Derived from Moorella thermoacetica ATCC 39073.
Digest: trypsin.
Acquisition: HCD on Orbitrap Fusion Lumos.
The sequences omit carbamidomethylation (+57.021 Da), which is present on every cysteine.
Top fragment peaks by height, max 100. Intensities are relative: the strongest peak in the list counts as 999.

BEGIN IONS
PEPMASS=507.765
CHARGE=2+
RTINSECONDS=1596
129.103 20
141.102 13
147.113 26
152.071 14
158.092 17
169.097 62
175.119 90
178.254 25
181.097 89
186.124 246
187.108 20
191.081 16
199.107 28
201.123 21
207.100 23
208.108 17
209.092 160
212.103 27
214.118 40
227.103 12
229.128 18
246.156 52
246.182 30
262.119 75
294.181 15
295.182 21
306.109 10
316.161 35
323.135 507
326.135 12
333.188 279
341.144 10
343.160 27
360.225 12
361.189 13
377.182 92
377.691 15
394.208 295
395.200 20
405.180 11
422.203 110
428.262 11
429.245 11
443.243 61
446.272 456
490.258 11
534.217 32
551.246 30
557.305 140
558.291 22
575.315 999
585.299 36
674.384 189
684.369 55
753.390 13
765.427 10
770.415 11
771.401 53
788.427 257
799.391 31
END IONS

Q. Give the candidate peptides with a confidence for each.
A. EPNVELSAR
Estimated confidence: confident, 99%

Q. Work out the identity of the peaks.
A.
ion	m/z
y1-NH3+	158.092
y1+	175.119
internal NV-CO	186.124
a2+	199.107
internal LS	201.123
b2-H2O+	209.092
internal PN	212.103
internal NV	214.118
b2+	227.103
y2-NH3+	229.128
y2+	246.156
y3-NH3+	316.161
b3-H2O+	323.135
y3+	333.188
b3+	341.144
internal NVE	343.160
b4-H2O+	422.203
y4-H2O+	428.262
y4-NH3+	429.245
y8++	443.243
y4+	446.272
b5-H2O+	551.246
y5-H2O+	557.305
y5-NH3+	558.291
y5+	575.315
y6+	674.384
y7-H2O+	770.415
y7-NH3+	771.401
y7+	788.427